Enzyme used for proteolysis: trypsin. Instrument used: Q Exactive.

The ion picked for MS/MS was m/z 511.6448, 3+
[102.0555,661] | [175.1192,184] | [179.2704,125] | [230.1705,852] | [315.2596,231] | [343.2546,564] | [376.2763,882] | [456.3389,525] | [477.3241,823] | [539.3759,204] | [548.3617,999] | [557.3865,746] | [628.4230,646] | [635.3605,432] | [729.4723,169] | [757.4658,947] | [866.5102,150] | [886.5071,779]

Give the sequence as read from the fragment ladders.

The precursor m/z of 511.6448 at charge 3+ translates to a neutral mass of 1531.913 Da.

With water plus a proton (19.018) as the starting point, the y ladder from the C-terminus reads:
y1 376.2763: +357.2585 = K(+229.16)
y2 477.3241: +101.0478 = T
y3 548.3617: +71.0376 = A
End of the y ladder to MH+: 984.56 = a stretch of undetermined residues

b ladder as read from the N-terminus, with a proton (1.007) as the base:
b1 343.2546: +342.2473 = L/I with the terminal +229.16
b2 456.3389: +113.0843 = L/I
b3 557.3865: +101.0476 = T
b4 628.4230: +71.0365 = A
b5 757.4658: +129.0428 = E
b6 886.5071: +129.0413 = E

From b 886.5071, y 548.3617 and the neutral mass: 99.06 = V

Matched peptide: [TMT6plex]-LLTAEEVATK[TMT6plex]. Calculated mass: 1531.923 Da. The mass differences alone cannot distinguish L from I.

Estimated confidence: high
Peak labels:
ion	m/z
immonium E	102.0555
intact tag	230.1705
a1	315.2596
b1	343.2546
y1	376.2763
b2	456.3389
y2	477.3241
b3-H2O	539.3759
y3	548.3617
b3	557.3865
b4	628.4230
a5	729.4723
b5	757.4658
b6	886.5071